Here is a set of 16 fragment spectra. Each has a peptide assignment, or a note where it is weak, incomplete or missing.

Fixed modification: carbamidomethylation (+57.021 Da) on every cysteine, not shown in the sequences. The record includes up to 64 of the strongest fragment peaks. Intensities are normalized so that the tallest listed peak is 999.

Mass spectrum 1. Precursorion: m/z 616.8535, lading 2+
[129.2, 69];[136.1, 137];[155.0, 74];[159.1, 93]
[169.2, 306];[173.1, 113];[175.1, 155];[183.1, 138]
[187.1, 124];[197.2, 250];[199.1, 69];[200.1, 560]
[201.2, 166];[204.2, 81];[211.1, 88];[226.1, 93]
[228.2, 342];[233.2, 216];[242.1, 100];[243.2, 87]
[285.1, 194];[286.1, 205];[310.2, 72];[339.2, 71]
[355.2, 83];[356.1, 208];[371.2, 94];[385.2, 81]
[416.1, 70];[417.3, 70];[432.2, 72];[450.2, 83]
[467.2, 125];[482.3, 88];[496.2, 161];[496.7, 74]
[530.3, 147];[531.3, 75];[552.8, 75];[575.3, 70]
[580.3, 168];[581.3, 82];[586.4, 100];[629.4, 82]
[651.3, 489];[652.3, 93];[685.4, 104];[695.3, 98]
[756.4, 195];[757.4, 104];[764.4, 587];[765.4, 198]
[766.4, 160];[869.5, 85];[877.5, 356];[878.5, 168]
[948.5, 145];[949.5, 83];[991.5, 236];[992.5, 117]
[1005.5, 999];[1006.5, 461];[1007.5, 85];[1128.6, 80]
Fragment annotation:
175.1: y1
467.2: y3
580.3: y4
651.3: y5
764.4: y6
877.5: y7
948.5: y8
1005.5: y9
228.2: b2
285.1: b3
356.1: b4
286.1: y2-H2O
450.2: y3-NH3
211.1: b2-NH3
339.2: b4-NH3
200.1: a2
136.1: immonium Y
581.3: y4 isotope
652.3: y5 isotope
765.4: y6 isotope
878.5: y7 isotope
949.5: y8 isotope
1006.5: y9 isotope
Top hit: NLGALIALYER [0.99]
Precursor mass error: -0.0 ppm
Neutral mass: 1231.692 Da
Specificity: one end was not made by the enzyme

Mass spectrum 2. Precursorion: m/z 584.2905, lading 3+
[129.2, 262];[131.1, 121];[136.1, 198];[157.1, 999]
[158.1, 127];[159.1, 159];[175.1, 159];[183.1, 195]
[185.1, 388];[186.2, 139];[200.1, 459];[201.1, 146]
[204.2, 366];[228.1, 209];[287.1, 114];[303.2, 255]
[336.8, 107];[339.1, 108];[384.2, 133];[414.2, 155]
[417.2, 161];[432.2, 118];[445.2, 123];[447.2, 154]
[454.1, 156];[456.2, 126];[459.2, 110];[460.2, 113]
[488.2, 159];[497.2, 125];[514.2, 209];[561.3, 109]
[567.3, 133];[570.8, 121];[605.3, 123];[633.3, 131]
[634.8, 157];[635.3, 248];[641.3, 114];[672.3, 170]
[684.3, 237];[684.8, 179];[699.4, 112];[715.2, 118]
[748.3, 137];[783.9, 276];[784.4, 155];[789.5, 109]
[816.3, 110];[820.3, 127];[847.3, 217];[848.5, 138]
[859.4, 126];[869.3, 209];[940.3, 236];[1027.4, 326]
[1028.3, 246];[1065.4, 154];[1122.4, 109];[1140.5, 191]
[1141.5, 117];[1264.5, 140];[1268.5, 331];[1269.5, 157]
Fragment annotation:
204.2: y2
303.2: y3
454.1: y4
869.3: y8
940.3: y9
1027.4: y10
514.2: y10^2
1140.5: y11
570.8: y11^2
1268.5: y13
634.8: y13^2
684.3: y14^2
748.3: y15^2
783.9: y16^2
185.1: b2
384.2: b4
157.1: a2
228.1: a3 or y4^2
1028.3: y10 isotope
1141.5: y11 isotope
1269.5: y13 isotope
Top hit: AIAQVGAISAGNDEEVGK and a sodium ion in place of a proton (+21.982 Da), position not fixed by the fragments [0.90]
Neutral mass: 1749.850 Da

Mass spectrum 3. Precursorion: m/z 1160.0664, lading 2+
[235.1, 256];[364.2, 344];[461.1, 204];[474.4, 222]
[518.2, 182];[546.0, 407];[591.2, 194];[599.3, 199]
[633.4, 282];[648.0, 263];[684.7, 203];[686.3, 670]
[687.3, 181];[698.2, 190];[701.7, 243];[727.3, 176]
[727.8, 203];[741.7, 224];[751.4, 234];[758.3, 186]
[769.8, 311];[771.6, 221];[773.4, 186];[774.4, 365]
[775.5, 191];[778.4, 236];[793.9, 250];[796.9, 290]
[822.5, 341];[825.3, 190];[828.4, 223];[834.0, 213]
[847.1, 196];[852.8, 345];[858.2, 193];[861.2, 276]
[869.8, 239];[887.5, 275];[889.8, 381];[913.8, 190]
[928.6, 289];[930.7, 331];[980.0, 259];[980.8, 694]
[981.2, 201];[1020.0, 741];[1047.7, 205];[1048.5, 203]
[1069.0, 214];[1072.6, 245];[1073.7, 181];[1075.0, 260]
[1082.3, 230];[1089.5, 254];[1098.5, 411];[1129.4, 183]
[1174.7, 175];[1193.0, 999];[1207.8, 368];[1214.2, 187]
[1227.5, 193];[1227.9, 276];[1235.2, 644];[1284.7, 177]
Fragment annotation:
686.3: y6
773.4: y7
887.5: y8
1098.5: y10
778.4: y14^2
235.1: b2
364.2: b3
591.2: b5
461.1: b4-NH3
687.3: y6 isotope
Top hit: AYENITATIDQPNNSPQVSQK via the M+1 peak [0.98]
Neutral mass: 2318.118 Da (M+1 peak)

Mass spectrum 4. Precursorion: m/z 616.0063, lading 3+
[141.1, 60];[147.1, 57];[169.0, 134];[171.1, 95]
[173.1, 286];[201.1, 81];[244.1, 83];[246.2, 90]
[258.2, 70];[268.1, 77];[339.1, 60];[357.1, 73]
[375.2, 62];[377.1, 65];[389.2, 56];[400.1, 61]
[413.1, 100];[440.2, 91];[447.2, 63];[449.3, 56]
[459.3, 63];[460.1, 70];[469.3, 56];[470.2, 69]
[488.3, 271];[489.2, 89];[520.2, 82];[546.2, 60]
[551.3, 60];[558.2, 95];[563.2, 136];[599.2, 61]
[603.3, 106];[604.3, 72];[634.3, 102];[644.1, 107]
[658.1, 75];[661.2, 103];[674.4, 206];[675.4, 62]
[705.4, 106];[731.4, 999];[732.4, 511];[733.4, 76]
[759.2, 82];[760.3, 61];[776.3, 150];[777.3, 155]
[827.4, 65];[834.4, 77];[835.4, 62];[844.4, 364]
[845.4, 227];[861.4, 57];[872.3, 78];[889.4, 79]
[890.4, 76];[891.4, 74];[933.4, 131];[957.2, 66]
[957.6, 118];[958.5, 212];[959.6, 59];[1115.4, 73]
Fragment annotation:
375.2: y3
488.3: y4
603.3: y5
674.4: y6
731.4: y7
844.4: y8
957.6: y9
173.1: b2
563.2: b5
776.3: b7
889.4: b8
558.2: b10^2
546.2: b5-NH3
759.2: b7-NH3
244.1: a3 or y2-H2O
489.2: y4 isotope
675.4: y6 isotope
732.4: y7 isotope
845.4: y8 isotope
Top hit: N(deam)GVYQNVLLIGADILSR [0.95]
Precursor mass error: -1.4 ppm
Neutral mass: 1844.997 Da

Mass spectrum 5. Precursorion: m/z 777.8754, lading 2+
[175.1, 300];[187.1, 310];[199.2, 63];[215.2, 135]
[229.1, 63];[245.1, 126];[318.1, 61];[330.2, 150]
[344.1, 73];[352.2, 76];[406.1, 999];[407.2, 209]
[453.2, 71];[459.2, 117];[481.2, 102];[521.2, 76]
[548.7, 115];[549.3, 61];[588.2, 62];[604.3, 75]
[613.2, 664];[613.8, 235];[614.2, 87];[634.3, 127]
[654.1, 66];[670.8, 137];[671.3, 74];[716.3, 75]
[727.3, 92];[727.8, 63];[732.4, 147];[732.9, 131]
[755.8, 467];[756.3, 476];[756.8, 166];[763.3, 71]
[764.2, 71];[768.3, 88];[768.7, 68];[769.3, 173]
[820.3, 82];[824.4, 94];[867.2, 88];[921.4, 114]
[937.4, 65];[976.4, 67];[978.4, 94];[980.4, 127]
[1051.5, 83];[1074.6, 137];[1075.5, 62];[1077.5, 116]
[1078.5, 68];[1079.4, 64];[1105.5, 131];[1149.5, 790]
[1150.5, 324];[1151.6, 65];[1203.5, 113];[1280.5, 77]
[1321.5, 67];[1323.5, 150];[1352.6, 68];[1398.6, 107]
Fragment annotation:
175.1: y1
406.1: y3
521.2: y4
634.3: y5
763.3: y6
1074.6: y9
1203.5: y10
670.8: y11^2
727.3: y12^2
215.2: b2
352.2: b3
481.2: b4
921.4: b8
1149.5: b10
318.1: y2-NH3
1323.5: y11-NH3
187.1: a2
453.2: a4
1352.6: a12
407.2: y3 isotope
1075.5: y9 isotope
1150.5: b10 isotope
Top hit: TIDEVLVEIDACR + a sodium ion in place of a proton (+21.982 Da) (site open) [0.90]
Neutral mass: 1553.736 Da

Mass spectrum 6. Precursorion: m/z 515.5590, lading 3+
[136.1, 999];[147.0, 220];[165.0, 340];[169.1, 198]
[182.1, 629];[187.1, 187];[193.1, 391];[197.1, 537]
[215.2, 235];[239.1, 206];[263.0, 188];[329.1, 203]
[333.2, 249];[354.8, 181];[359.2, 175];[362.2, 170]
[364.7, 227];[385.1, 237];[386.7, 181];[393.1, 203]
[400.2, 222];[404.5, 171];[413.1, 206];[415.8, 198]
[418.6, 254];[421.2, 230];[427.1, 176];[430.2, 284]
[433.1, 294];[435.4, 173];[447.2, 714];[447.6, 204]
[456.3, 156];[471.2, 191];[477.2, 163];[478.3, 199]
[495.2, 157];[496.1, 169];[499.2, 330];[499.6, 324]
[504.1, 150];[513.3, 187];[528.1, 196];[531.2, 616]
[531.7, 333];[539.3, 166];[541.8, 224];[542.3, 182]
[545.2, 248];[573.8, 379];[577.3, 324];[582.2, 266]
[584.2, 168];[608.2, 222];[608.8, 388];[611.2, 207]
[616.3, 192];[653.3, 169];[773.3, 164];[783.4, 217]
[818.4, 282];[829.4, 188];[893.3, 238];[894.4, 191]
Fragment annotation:
182.1: y1
239.1: y2
456.3: y4
263.0: b2
362.2: b3
499.2: b4
893.3: b8
447.2: b8^2
545.2: b10^2
573.8: b11^2
136.1: immonium Y
Top hit: DM(ox)VHISHGPVGCGY [0.99]
Precursor mass error: +0.3 ppm
Neutral mass: 1543.655 Da
Specificity: one end was not made by the enzyme

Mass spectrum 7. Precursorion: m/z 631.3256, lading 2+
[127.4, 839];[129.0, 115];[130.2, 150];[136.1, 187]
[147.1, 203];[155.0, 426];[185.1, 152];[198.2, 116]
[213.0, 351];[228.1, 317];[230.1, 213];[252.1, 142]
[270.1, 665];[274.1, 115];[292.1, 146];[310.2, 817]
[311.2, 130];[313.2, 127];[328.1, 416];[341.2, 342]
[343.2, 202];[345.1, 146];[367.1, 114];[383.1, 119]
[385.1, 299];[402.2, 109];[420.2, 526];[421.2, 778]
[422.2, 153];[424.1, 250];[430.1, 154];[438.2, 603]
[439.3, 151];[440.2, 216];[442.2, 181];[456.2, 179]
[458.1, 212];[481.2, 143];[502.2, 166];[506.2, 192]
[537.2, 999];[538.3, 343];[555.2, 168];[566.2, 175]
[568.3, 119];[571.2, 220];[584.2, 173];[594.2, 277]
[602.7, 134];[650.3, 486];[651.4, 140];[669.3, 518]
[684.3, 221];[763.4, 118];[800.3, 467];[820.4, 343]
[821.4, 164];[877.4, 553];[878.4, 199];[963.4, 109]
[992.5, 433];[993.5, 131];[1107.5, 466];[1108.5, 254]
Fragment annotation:
147.1: y1
310.2: y2
438.2: y3
537.2: y4
650.3: y5
763.4: y6
820.4: y7
877.4: y8
992.5: y9
1107.5: y10
602.7: y11^2
155.0: b2
270.1: b3
385.1: b4
442.2: b5
129.0: y1-H2O
292.1: y2-H2O
420.2: y3-H2O
421.2: y3-NH3
252.1: b3-H2O
367.1: b4-H2O
424.1: b5-H2O
481.2: b6-H2O
594.2: b7-H2O
584.2: a7
136.1: immonium Y
422.2: y3-NH3 isotope
439.3: y3 isotope
538.3: y4 isotope
651.4: y5 isotope
821.4: y7 isotope
878.4: y8 isotope
993.5: y9 isotope
1108.5: y10 isotope
Top hit: GPDDGGLIVQYK [0.99]
Precursor mass error: +1.3 ppm
Neutral mass: 1260.637 Da

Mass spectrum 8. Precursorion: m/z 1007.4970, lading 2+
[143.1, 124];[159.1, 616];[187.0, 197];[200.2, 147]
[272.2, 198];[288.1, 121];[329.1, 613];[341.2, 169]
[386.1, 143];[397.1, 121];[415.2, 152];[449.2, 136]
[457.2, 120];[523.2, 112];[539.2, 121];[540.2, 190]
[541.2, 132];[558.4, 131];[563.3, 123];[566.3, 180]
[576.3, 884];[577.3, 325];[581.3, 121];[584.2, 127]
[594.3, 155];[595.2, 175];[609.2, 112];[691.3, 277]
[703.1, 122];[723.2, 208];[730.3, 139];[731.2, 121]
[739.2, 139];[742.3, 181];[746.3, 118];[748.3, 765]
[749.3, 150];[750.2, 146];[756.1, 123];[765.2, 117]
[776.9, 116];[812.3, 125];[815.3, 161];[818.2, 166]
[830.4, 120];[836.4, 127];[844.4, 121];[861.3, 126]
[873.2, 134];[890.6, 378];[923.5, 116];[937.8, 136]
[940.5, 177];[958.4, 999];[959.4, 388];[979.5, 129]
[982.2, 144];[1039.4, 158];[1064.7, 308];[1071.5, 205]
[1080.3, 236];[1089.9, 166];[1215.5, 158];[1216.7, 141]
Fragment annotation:
576.3: y6
691.3: y7
748.3: y8
861.3: y9
958.4: y10
1071.5: y11
1215.5: y13
143.1: b2
329.1: b3
200.2: y2-H2O
844.4: y9-NH3
940.5: y10-H2O
539.2: b5-NH3
1039.4: b10-NH3
730.3: y8-H2O or y15^2
159.1: immonium W
577.3: y6 isotope
749.3: y8 isotope
959.4: y10 isotope
1216.7: y13 isotope
Top hit: AAWINENGSLPIGN(deam)GTAEAK [0.95]
Precursor mass error: -0.4 ppm
Neutral mass: 2012.979 Da

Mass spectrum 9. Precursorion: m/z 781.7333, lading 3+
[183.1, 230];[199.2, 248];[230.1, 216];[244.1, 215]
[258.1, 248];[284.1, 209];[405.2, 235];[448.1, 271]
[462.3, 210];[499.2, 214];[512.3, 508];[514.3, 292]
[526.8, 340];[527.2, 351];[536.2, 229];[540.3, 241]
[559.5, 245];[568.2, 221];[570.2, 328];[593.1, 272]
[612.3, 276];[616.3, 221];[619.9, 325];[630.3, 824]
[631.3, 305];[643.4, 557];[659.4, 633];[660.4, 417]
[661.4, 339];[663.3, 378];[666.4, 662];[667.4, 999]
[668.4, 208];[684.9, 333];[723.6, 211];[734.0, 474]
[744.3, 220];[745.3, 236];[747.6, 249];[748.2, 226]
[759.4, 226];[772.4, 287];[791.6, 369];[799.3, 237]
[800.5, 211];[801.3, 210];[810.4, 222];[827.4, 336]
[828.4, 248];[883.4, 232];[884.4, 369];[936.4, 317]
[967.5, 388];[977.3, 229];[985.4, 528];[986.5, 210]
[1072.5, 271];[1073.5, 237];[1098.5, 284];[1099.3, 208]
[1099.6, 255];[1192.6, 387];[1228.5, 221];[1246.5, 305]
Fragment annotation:
462.3: y4
630.3: y6
744.3: y7
512.3: b4
659.4: b5
827.4: b7
884.4: b8
985.4: b9
612.3: y6-H2O
1228.5: y11-NH3
810.4: b7-NH3
967.5: b9-H2O
791.6: b14-H2O^2
1098.5: b10 or y10-H2O
631.3: y6 isotope
986.5: b9 isotope
Top hit: RILEFPAGTIEENENPADTVK [0.99]
Precursor mass error: +1.1 ppm
Neutral mass: 2342.178 Da
Specificity: one end was not made by the enzyme

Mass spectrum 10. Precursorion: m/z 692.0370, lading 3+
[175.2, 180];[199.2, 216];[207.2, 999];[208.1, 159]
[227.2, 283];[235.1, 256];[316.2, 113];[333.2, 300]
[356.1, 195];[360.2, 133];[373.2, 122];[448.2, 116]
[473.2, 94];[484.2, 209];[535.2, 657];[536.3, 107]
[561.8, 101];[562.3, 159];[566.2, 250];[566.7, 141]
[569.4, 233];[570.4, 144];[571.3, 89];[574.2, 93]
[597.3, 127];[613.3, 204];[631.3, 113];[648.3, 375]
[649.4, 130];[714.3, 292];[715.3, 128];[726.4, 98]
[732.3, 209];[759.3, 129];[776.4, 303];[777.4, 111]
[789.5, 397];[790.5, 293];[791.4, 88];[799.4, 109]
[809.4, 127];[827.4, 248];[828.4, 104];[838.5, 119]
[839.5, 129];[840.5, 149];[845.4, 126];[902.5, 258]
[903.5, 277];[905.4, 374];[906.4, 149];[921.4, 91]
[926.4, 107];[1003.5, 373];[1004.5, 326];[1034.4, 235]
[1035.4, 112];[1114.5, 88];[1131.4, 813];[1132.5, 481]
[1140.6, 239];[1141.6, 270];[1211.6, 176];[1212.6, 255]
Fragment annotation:
175.2: y1
373.2: y3
569.4: y5
732.3: y6
789.5: y7
902.5: y8
1003.5: y9
1140.6: y10
1211.6: y11
235.1: b2
845.4: b8-H2O
207.2: a2
Top hit: SFEDALTVAHTIGYPVVVR [0.99]
Precursor mass error: -0.2 ppm
Neutral mass: 2073.089 Da

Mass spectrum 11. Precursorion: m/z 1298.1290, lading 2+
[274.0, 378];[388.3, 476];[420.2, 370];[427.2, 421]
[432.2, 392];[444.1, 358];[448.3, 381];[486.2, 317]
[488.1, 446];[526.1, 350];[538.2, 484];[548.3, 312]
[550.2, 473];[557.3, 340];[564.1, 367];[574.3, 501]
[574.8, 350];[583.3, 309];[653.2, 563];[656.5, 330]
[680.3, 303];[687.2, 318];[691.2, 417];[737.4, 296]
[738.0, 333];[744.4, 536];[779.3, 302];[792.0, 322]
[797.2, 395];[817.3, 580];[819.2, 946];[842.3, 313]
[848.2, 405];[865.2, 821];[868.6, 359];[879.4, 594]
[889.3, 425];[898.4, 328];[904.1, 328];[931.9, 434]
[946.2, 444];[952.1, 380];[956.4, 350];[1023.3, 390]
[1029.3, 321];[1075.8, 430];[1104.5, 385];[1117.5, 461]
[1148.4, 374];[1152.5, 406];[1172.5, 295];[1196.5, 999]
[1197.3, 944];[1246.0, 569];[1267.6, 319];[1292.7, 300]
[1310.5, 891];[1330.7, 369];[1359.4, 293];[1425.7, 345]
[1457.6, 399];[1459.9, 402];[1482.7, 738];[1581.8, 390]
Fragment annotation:
388.3: y3
574.3: y5
744.4: y7
1196.5: y11
1425.7: y13
1482.7: y14
1581.8: y15
420.2: b4
Top hit: GQFSSSSNFAVGDNPLELAVADVNR via the M+1 peak [0.90]
Neutral mass: 2594.243 Da (M+1 peak)

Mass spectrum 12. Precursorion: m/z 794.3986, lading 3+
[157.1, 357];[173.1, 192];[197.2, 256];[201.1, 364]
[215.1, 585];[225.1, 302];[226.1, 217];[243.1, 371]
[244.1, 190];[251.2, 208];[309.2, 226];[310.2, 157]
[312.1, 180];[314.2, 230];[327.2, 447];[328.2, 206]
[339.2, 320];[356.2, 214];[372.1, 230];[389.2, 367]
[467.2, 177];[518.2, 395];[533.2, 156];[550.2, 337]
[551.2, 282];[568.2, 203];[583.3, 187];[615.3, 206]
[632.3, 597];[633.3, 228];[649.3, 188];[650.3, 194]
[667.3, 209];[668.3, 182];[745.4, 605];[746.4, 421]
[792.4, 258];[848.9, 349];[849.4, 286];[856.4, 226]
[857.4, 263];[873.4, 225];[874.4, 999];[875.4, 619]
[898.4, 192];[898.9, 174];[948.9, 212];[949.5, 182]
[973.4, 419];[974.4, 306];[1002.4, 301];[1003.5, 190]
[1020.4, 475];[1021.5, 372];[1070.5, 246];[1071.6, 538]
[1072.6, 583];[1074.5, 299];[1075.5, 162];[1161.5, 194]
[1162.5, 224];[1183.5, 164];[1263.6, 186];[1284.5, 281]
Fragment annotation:
389.2: y3
518.2: y4
632.3: y5
745.4: y6
874.4: y7
973.4: y8
1074.5: y9
1161.5: y10
792.4: y14^2
848.9: y15^2
898.4: y16^2
948.9: y17^2
1070.5: y19^2
243.1: b2
1020.4: b9
372.1: y3-NH3
615.3: y5-NH3
856.4: y7-H2O
857.4: y7-NH3
225.1: b2-H2O
339.2: b3-H2O
467.2: b4-H2O
568.2: b5-H2O
667.3: b6-H2O
1002.4: b9-H2O
215.1: a2
633.3: y5 isotope
974.4: y8 isotope
1003.5: b9-H2O isotope
1021.5: b9 isotope
1075.5: y9 isotope
Top hit: ELNQTVLAEVTSTVELNENQK plus a sodium ion in place of a proton (+21.982 Da), site not determined [0.90]
Neutral mass: 2380.174 Da

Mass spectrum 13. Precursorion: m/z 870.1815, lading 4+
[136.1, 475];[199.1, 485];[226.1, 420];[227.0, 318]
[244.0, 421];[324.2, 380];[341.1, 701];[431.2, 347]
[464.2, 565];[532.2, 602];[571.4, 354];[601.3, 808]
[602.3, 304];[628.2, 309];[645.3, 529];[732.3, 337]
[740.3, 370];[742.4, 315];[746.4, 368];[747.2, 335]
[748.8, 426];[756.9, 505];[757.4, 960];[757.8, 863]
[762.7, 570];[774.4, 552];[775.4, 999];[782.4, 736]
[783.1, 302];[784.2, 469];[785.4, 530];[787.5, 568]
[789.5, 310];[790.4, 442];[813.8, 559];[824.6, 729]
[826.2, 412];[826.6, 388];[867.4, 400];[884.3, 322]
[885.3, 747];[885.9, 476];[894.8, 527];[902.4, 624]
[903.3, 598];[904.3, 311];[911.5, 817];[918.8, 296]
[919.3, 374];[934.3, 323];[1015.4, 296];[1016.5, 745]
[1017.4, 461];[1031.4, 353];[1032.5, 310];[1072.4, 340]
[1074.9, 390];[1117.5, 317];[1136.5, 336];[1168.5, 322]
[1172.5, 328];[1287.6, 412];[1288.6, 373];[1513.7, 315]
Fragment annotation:
532.2: y4
645.3: y5
774.4: y6
902.4: y7
1015.4: y8
785.4: b7
885.9: b16^2
341.1: b3-H2O
136.1: immonium Y
Top hit: TKEIISLPIAHGEGCYYVDVDTLQELENNR via the M+1 peak [0.90]
Neutral mass: 3476.697 Da (M+1 peak)

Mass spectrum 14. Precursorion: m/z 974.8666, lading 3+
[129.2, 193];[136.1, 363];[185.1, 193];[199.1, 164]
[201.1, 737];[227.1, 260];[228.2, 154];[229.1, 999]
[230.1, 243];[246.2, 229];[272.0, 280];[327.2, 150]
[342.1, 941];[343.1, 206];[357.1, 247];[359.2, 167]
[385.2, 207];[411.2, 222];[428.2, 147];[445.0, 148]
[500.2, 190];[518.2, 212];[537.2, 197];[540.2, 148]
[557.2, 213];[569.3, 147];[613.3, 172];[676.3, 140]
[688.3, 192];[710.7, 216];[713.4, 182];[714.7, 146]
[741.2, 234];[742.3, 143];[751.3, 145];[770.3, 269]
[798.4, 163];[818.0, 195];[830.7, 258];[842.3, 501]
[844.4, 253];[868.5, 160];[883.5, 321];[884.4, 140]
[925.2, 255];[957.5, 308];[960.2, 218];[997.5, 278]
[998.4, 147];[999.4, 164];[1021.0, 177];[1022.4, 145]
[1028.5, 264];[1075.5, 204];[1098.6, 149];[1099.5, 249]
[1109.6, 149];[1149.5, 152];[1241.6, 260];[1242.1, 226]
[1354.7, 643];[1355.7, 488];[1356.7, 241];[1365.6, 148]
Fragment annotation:
246.2: y2
359.2: y3
713.4: y6
957.5: y8
1028.5: y9
1354.7: y12
798.4: y14^2
1021.0: y18^2
1098.6: y20^2
1241.6: y23^2
229.1: b2
342.1: b3
613.3: b6
997.5: b10
883.5: b17^2
201.1: a2
998.4: b10 isotope
1355.7: y12 isotope
Top hit: DILVGDLGVDNNTLKPTQAEDQILIVK via the M+1 peak [0.98]
Neutral mass: 2921.578 Da (M+1 peak)

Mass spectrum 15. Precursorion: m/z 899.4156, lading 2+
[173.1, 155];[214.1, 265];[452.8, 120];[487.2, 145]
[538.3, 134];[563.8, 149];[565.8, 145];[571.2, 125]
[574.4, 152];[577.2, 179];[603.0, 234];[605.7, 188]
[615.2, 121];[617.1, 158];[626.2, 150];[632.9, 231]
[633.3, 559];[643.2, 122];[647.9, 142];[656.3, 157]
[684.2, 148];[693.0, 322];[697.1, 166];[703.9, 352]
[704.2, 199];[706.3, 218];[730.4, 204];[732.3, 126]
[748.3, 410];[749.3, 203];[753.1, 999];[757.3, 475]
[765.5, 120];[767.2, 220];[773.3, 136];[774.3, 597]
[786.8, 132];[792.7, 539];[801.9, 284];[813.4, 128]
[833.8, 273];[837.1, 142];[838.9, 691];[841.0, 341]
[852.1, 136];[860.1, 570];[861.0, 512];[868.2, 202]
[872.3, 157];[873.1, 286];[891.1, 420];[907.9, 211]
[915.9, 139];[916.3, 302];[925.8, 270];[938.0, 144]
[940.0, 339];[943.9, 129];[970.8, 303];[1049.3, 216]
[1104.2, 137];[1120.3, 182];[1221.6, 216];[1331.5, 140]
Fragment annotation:
633.3: y6
748.3: y7
1049.3: y10
1120.3: y11
1221.6: y12
693.0: y13^2
792.7: y15^2
214.1: b2
577.2: b5
732.3: b7-NH3
Top hit: VNISYTAADDN(deam)GSISNR [0.75]
Neutral mass: 1796.817 Da

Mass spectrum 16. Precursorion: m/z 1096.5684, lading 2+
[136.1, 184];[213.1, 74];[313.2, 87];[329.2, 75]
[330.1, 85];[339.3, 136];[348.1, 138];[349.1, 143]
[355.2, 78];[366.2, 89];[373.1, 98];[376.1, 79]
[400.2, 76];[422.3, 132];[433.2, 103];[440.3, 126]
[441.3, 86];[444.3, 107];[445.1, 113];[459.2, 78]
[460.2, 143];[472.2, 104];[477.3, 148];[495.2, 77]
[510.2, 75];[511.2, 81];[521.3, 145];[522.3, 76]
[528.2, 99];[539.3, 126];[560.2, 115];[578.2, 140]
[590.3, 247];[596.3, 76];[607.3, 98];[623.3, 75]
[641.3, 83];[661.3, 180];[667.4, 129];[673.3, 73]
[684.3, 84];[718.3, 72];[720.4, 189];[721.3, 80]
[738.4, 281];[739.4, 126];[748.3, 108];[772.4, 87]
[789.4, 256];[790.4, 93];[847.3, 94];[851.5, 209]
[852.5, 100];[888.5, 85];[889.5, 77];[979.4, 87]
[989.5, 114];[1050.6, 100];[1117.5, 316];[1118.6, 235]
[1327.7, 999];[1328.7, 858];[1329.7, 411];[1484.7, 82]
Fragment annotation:
349.1: y3
477.3: y4
590.3: y5
661.3: y6
789.4: y7
888.5: y8
989.5: y9
1117.5: y11
1327.7: y13
596.3: b5
459.2: y4-H2O
460.2: y4-NH3
772.4: y7-NH3
213.1: b2-H2O
376.1: b3-H2O
578.2: b5-H2O
748.3: b7-H2O
847.3: b8-H2O
366.2: a3
738.4: a7
136.1: immonium Y
790.4: y7 isotope
1118.6: y11 isotope
1328.7: y13 isotope
Top hit: ETYN(deam)SLGVPIGATVQAIQAMK [0.98]
Precursor mass error: +1.3 ppm
Neutral mass: 2191.122 Da

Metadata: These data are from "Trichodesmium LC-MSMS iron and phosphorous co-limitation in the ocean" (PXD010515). The sample was taken from Trichodesmium erythraeum IMS101. The digest was prepared with trypsin. Instrument used: Orbitrap Fusion. Low-resolution MS/MS; allow 0.5 m/z on fragment masses.